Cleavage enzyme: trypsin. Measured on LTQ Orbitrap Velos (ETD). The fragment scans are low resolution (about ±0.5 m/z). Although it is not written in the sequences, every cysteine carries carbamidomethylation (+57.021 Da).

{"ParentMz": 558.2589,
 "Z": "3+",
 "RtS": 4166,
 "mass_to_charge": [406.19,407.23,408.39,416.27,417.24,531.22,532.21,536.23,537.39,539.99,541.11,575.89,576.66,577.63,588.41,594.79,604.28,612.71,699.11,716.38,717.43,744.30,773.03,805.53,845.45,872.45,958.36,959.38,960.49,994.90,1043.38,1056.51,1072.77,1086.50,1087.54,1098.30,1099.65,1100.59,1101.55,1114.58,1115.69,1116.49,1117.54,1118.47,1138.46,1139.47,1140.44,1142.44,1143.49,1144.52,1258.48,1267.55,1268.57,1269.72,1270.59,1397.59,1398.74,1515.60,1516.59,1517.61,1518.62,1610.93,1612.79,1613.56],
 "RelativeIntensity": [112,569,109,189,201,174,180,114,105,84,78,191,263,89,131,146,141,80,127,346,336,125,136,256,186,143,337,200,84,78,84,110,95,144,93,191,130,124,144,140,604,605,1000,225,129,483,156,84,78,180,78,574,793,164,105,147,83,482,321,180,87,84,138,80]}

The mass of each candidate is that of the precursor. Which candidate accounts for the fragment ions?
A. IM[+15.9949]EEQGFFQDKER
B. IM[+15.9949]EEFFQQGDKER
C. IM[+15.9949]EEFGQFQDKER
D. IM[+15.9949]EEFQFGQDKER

B
c and z ions matched: 10 for A, 14 for B, 10 for C and 12 for D.

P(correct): 99%
Interpreted peaks:
407.23 c3
416.27 z3
531.22 z4
536.23 c4
588.41 z5
699.11 z11²⁺
716.38 z6
958.36 c7
1086.50 c8
1138.46 z9
1258.48 c10
1267.55 z10
1515.60 c12